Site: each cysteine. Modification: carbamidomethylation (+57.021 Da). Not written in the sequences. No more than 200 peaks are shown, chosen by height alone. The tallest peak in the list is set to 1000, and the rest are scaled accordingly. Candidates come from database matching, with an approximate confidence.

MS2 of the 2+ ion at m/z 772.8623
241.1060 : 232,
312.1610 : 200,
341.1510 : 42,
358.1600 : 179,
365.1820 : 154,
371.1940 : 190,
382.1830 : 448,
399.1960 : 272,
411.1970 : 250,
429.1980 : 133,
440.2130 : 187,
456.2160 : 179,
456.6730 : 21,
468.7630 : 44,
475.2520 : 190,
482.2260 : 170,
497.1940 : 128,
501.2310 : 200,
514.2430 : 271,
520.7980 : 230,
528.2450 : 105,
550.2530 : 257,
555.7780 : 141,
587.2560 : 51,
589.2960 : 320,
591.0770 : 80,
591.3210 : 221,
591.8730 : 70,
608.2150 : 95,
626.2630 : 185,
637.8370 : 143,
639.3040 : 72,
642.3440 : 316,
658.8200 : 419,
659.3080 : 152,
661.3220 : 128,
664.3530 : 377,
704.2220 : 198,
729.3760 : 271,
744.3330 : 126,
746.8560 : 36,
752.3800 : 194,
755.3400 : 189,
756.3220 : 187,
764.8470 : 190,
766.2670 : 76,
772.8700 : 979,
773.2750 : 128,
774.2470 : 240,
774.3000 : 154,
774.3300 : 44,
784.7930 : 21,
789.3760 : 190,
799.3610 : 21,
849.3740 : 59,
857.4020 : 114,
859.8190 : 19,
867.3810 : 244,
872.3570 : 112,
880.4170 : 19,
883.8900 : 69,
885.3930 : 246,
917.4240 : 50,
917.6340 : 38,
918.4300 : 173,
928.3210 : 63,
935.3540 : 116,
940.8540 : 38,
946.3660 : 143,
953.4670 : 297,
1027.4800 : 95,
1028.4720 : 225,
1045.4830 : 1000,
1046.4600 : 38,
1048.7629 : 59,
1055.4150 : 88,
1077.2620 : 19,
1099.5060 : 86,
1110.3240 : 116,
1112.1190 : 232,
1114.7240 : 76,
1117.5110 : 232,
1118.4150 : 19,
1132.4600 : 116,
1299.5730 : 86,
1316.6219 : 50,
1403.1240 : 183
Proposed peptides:
- EVEAAQQEANDNVK - near certain, 99%
Chemical formula: C62H101N19O27
Theoretical neutral mass: 1543.7114 Da
Mass error: -0.9 ppm
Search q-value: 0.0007
Observed mass: 1543.710 Da
Order not shown by the fragments: E1-V2, D11-K14
Fragment assignments:
- 1045.4830: y9
- 658.8200: y12^2
- 589.2960: y5
- 399.1960: AAQQ internal
- 514.2430: y9-18^2
- 550.2530: y10-17^2
- 885.3930: b8
- 867.3810: b8-18
- 1028.4720: y9-17
- 371.1940: VEAA internal
- 475.2520: y4
- 789.3760: y7
- 358.1600: b3
- 482.2260: b5-18
- 429.1980: b4
- 857.4020: a8
- 1027.4800: y9-18
- 1099.5060: y10-17
- 1299.5730: y12-17
- 917.4240: y8
- 1316.6219: y12

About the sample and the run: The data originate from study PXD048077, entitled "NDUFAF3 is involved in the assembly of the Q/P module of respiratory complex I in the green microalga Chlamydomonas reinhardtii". Material from Chlamydomonas reinhardtii was analysed. Sample details: material: purified mitochondria; extract: immunoprecipitation eluate. Digestion of the proteins employed trypsin. Tandem mass spectra were obtained on Q Exactive.